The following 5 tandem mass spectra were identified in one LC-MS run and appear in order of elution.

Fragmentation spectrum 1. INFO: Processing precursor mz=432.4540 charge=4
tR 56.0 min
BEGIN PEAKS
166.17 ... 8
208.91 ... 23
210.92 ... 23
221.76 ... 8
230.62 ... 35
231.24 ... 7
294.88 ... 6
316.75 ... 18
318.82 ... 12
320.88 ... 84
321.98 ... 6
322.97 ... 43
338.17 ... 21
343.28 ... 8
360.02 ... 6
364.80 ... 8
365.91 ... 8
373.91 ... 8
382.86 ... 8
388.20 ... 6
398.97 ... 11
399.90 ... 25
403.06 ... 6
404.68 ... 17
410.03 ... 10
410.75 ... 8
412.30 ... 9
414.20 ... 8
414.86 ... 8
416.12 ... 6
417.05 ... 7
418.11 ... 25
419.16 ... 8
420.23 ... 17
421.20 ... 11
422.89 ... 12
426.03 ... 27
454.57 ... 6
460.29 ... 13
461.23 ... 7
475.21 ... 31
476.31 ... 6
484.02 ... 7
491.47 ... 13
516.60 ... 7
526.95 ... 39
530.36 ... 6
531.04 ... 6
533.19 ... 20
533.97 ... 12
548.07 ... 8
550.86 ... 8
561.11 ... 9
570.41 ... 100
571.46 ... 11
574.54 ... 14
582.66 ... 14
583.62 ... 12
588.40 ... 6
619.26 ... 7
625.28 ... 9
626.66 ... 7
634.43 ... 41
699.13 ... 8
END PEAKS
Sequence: HAEHISAYGEGN[Deamidated]ERR [99%]
Intensity explained: 37%
Bonds covered: 8 of 14
Ion assignments:
| m/z | ion |
|---|---|
| 230.62 | y3²⁺ |
| 322.97 | b9³⁺ |
| 338.17 | b3 |
| 373.91 | b7²⁺ |
| 410.03 | y7²⁺ |
| 460.29 | y3 |
| 475.21 | b4 |
| 476.31 | b4 13C |
| 491.47 | y8²⁺ |
| 526.95 | y9²⁺ |
| 570.41 | y10²⁺ |
| 588.40 | b5 |
| 634.43 | b12²⁺ |

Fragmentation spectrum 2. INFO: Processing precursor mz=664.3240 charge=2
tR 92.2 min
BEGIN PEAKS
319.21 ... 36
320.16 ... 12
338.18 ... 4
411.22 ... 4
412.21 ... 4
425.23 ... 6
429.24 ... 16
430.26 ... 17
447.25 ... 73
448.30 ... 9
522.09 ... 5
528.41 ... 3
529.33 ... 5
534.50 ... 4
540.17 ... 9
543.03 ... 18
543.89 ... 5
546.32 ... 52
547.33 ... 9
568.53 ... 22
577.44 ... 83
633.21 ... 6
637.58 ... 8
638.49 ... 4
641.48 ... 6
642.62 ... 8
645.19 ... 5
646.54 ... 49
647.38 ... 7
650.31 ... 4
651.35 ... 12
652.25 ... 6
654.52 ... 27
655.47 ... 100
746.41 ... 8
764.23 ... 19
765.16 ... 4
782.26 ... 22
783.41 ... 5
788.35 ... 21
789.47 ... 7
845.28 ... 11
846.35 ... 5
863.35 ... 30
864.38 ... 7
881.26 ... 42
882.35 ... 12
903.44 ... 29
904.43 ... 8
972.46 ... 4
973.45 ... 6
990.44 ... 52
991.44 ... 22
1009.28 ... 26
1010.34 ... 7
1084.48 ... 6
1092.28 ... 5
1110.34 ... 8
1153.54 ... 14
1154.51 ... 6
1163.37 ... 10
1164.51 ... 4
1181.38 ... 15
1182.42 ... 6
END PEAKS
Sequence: SSYSDELVQTAK [99%]
Intensity explained: 76%
Bonds covered: 9 of 11
Peptide ends: one end was not made by the enzyme
Ion assignments:
| m/z | ion |
|---|---|
| 319.21 | y3 |
| 338.18 | b3 |
| 425.23 | b4 |
| 429.24 | y4-H2O |
| 430.26 | y4-NH3 |
| 447.25 | y4 |
| 448.30 | y4 13C |
| 522.09 | b5-H2O |
| 529.33 | y5-NH3 |
| 540.17 | b5 |
| 546.32 | y5 |
| 547.33 | y5 13C |
| 577.44 | y10²⁺ |
| 655.47 | p-H2O²⁺ |
| 764.23 | b7-H2O |
| 765.16 | b7-H2O 13C |
| 782.26 | b7 |
| 783.41 | b7 13C |
| 788.35 | y7 |
| 789.47 | y7 13C |
| 863.35 | b8-H2O |
| 864.38 | b8-H2O 13C |
| 881.26 | b8 |
| 882.35 | b8 13C |
| 903.44 | y8 |
| 904.43 | y8 13C |
| 972.46 | y9-H2O |
| 973.45 | y9-NH3 |
| 990.44 | y9 |
| 991.44 | y9 13C |
| 1009.28 | b9 |
| 1010.34 | b9 13C |
| 1110.34 | b10 |
| 1153.54 | y10 |
| 1154.51 | y10 13C |
| 1163.37 | b11-H2O |
| 1181.38 | b11 |
| 1182.42 | b11 13C |

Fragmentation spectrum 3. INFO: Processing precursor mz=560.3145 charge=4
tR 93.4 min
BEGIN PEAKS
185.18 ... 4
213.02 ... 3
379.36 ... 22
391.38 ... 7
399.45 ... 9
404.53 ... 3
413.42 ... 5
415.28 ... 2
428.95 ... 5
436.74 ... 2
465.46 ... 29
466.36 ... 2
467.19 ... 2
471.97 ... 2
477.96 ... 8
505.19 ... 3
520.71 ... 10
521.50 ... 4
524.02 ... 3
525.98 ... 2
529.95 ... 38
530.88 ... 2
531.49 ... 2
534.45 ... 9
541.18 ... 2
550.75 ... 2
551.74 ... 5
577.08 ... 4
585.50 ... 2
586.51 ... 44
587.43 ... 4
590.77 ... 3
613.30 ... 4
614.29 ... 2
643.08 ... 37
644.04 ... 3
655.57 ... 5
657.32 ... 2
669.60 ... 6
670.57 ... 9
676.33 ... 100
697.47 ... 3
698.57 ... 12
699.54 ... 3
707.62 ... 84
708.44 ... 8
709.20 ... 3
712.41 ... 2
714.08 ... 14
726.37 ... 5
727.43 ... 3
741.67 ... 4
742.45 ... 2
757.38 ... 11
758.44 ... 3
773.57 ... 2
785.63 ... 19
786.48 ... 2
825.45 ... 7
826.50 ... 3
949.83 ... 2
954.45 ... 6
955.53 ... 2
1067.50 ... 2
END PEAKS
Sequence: VIKEAQGVEIIEGN[Deamidated]GGPGTIKK [90%]
Intensity explained: 77%
Bonds covered: 11 of 21
Ion assignments:
| m/z | ion |
|---|---|
| 185.18 | a2 |
| 213.02 | b2 |
| 379.36 | y8²⁺ |
| 436.74 | y9²⁺ |
| 465.46 | y10²⁺ |
| 477.96 | b9²⁺ |
| 520.71 | y11-H2O²⁺ |
| 529.95 | y11²⁺ |
| 534.45 | b10²⁺ |
| 586.51 | y12²⁺ |
| 590.77 | b11²⁺ |
| 643.08 | y13²⁺ |
| 655.57 | b12²⁺ |
| 676.33 | y20³⁺ |
| 707.62 | y14²⁺ |
| 714.08 | y21³⁺ |
| 726.37 | b7 |
| 727.43 | b7 13C |
| 757.38 | y8 |
| 758.44 | y8 13C |
| 785.63 | y16²⁺ |
| 825.45 | b8 |
| 826.50 | b8 13C |
| 954.45 | b9 |
| 955.53 | b9 13C |
| 1067.50 | b10 |

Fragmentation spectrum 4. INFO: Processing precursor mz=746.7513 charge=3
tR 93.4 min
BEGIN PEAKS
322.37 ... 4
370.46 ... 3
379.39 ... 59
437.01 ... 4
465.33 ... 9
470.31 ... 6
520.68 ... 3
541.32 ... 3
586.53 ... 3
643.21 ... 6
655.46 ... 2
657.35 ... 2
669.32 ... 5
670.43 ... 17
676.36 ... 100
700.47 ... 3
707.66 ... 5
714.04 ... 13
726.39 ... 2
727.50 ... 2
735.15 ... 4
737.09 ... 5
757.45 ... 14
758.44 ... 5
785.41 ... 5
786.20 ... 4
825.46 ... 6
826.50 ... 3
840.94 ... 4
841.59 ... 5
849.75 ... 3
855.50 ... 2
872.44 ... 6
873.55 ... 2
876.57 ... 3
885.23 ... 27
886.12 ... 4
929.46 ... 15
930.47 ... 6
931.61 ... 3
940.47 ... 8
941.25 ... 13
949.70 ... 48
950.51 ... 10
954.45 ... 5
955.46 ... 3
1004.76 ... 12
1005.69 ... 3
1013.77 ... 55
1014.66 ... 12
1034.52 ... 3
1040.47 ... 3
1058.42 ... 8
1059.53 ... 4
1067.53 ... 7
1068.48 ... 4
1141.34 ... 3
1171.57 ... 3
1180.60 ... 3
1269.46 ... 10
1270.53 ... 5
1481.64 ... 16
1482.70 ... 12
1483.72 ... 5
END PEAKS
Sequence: VIKEAQGVEIIEGN[Deamidated]GGPGTIKK [98%]
Intensity explained: 78%
Bonds covered: 16 of 21
Ion assignments:
| m/z | ion |
|---|---|
| 322.37 | y6²⁺ |
| 379.39 | y8²⁺ |
| 465.33 | y10²⁺ |
| 470.31 | b4 |
| 541.32 | b5 |
| 586.53 | y12²⁺ |
| 655.46 | b12²⁺ |
| 669.32 | b6 |
| 676.36 | y20³⁺ |
| 700.47 | y7 |
| 714.04 | y21³⁺ |
| 726.39 | b7 |
| 757.45 | y8 |
| 758.44 | y8 13C |
| 785.41 | y16²⁺ |
| 825.46 | b8 |
| 826.50 | b8 13C |
| 855.50 | y9-NH3 |
| 872.44 | y9 |
| 873.55 | y9 13C |
| 885.23 | y18²⁺ |
| 929.46 | y10 |
| 930.47 | y10 13C |
| 940.47 | y19-H2O²⁺ |
| 949.70 | y19²⁺ |
| 954.45 | b9 |
| 955.46 | b9 13C |
| 1004.76 | y20-H2O²⁺ |
| 1013.77 | y20²⁺ |
| 1040.47 | y11-H2O |
| 1058.42 | y11 |
| 1059.53 | y11 13C |
| 1067.53 | b10 |
| 1068.48 | b10 13C |
| 1171.57 | y12 |
| 1180.60 | b11 |
| 1481.64 | b14 |
| 1482.70 | b14 13C |

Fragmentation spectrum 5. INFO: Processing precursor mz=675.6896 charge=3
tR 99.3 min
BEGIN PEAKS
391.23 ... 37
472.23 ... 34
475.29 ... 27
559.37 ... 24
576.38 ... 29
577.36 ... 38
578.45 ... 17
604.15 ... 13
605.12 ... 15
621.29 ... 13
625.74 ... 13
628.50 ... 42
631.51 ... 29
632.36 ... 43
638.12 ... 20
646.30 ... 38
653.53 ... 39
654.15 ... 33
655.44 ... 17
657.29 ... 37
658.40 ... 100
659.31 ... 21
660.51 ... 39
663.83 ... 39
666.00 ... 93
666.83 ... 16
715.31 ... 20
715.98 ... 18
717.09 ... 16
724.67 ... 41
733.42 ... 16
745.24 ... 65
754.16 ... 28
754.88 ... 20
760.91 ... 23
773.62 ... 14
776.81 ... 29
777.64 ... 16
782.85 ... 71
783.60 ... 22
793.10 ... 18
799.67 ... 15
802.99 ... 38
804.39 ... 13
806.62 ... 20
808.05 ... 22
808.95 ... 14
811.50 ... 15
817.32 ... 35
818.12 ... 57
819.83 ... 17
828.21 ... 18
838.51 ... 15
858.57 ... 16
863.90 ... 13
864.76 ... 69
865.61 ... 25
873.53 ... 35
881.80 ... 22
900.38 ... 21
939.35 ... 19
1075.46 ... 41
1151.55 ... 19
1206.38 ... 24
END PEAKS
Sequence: RISDSSVQSDMKLWPFK picked at isotope +1 [90%]
Intensity explained: 30%
Bonds covered: 9 of 16
Ion assignments:
| m/z | ion |
|---|---|
| 391.23 | y3 |
| 472.23 | b4 |
| 475.29 | y7²⁺ |
| 559.37 | b5 or y4-H2O |
| 576.38 | y9²⁺ |
| 577.36 | y4 |
| 578.45 | y4 13C |
| 646.30 | b6 |
| 715.31 | b13-H2O²⁺ |
| 724.67 | b13²⁺ |
| 733.42 | y12²⁺ |
| 745.24 | b7 |
| 776.81 | y13²⁺ |
| 817.32 | b14²⁺ |
| 873.53 | b8 |
| 939.35 | b16²⁺ |
| 1075.46 | b10 |
| 1151.55 | y9 |

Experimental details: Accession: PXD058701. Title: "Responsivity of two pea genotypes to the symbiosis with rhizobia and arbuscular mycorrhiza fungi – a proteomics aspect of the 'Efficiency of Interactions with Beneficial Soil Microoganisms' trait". organism=Lathyrus oleraceus. The proteins were cleaved with trypsin. Instrument used: LTQ Orbitrap. Fragmentation used: CID. Low-resolution MS/MS; allow 0.5 m/z on fragment masses.